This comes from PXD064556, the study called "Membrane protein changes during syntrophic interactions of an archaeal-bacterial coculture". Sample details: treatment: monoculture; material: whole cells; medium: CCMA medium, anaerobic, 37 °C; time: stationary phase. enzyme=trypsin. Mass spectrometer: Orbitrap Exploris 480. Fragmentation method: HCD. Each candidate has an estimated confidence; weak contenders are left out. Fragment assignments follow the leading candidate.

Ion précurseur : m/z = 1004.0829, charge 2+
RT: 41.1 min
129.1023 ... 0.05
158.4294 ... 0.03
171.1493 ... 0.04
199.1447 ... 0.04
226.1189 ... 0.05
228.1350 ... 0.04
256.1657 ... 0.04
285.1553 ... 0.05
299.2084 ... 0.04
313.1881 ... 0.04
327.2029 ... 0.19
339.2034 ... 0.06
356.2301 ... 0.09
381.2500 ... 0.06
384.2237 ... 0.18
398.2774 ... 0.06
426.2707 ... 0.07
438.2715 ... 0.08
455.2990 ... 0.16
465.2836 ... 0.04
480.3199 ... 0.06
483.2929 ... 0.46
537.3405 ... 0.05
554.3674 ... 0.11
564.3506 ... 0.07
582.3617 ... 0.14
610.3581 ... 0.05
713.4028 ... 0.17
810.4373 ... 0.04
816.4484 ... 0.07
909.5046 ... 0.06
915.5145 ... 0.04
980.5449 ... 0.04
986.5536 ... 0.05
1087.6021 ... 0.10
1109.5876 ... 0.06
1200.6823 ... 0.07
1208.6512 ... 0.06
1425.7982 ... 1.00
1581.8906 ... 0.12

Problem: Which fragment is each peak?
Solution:
y14: 1425.7982
b6: 483.2929
b4: 327.2029
y14++: 713.4028
a6: 455.2990
b7: 582.3617
y16: 1581.8906
a7: 554.3674
y11: 1087.6021
int. VPQL: 438.2715
b5: 426.2707
y8: 816.4484
b7-H2O: 564.3506
y12: 1200.6823
int. PQL: 339.2034
a5: 398.2774
int. AGVG: 285.1553
y10: 986.5536
int. PQ: 226.1189
y1-H2O: 129.1023
int. PQLTAV: 610.3581
y3-H2O: 299.2084
b6-H2O: 465.2836
int. VAG: 228.1350
b2: 199.1447
int. VGV: 256.1657
y9: 915.5145
int. GVGV: 313.1881
a2: 171.1493

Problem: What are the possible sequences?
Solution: VVAGVGVPQLTAVAEVAEVAK (prob. 0.98)

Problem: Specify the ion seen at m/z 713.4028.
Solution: Ion y14++ is the peak at m/z 713.4028: the last 14 residues (PQLTAVAEVAEVAK), charge 2+.

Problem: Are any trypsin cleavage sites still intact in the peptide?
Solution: It has none.

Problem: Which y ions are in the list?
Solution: y8, y9, y10, y11, y12, y14 and y16.